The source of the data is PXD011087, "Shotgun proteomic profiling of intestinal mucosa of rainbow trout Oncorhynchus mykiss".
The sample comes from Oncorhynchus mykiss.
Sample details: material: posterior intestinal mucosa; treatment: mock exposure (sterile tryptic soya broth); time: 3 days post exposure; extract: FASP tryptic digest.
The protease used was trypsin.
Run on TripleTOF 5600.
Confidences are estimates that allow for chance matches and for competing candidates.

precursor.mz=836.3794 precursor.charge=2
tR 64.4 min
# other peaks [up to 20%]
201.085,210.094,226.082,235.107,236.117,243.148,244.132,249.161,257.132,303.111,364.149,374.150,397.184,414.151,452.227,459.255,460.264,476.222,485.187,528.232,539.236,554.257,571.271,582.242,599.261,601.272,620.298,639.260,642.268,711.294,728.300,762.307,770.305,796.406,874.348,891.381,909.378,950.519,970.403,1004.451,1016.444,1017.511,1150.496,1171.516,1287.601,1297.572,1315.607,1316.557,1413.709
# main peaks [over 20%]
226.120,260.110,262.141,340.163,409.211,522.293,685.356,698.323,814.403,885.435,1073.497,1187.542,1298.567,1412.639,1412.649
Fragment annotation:
m/z 226.120: internal PQ
m/z 244.132: y2-H2O+
m/z 260.110: b3+
m/z 262.141: y2+
m/z 303.111: internal NGM
m/z 340.163: internal PQN
m/z 364.149: internal AEY
m/z 374.150: internal NGMA
m/z 397.184: internal PQNG
m/z 409.211: y3+
m/z 522.293: y4+
m/z 571.271: a6+
m/z 582.242: b6-NH3+
m/z 599.261: b6+
m/z 639.260: b7-NH3+
m/z 685.356: y5+
m/z 698.323: y12-NH3++
m/z 770.305: b8-NH3+
m/z 814.403: y6+
m/z 885.435: y7+
m/z 1073.497: y9+
m/z 1187.542: y10+
m/z 1297.572: y11-H2O+
m/z 1298.567: y11-NH3+
m/z 1315.607: y11+
m/z 1412.649: y12+
Ranking:
#1 MGAPQNGMAEYLFDK (confidence 99%)
Monoisotopic mass: 1670.7433 Da; Precursor mass error: +0.6 ppm; Share of listed intensity explained: 71%; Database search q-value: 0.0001